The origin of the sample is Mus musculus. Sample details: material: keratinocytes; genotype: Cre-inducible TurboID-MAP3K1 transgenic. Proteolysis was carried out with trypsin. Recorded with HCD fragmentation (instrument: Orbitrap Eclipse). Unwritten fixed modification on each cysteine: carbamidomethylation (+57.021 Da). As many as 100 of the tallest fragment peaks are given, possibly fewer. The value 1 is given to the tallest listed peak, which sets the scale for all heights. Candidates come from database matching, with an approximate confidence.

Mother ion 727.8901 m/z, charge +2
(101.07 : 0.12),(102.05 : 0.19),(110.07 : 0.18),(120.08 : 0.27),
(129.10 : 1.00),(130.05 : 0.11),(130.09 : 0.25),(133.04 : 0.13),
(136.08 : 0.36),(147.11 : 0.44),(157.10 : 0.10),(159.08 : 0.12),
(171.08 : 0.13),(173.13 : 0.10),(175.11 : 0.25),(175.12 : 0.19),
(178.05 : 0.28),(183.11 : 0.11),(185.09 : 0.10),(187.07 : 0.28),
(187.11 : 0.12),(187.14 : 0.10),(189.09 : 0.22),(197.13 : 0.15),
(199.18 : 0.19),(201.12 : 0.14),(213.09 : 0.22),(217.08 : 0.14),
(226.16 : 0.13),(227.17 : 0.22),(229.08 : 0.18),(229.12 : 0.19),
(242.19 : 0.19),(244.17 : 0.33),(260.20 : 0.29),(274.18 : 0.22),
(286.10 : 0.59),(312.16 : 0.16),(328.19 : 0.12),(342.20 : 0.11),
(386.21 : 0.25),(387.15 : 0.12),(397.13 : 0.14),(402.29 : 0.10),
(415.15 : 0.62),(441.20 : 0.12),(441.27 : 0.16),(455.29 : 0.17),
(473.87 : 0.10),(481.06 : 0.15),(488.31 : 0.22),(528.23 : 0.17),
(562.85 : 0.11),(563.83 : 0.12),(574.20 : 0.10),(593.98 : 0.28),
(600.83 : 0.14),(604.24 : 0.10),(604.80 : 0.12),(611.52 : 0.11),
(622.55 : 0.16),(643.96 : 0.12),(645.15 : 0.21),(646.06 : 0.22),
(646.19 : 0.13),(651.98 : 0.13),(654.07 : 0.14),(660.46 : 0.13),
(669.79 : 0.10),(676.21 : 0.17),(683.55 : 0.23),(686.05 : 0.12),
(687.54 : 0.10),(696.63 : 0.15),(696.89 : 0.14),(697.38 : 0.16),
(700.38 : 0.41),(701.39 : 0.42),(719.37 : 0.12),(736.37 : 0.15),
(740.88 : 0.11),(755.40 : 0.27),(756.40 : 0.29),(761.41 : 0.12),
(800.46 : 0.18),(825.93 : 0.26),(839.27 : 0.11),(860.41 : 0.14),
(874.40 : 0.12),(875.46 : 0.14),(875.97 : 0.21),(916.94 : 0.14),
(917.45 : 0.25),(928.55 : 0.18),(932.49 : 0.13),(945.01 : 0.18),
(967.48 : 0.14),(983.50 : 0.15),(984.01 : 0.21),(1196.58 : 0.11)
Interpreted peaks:
102.05 immonium E
129.10 y1-H2O
130.09 y1-NH3
147.11 y1
229.08 b2
242.19 y2-H2O
260.20 y2
286.10 b3
312.16 int(VPD)
342.20 int(VEL)
387.15 a4
397.13 b4-H2O
415.15 b4
488.31 y4
528.23 b5
700.38 y6
719.37 parent-NH3^2
755.40 b7
967.48 b9
Ranked matches:
1. [Formyl]-AEGEIKVPDVELK, probability 90%
Elemental formula: C64H107N15O23
Intensity explained: 29%
Bonds covered: 8 of 12
Species: Mus musculus
Precursor neutral mass: 1453.766 Da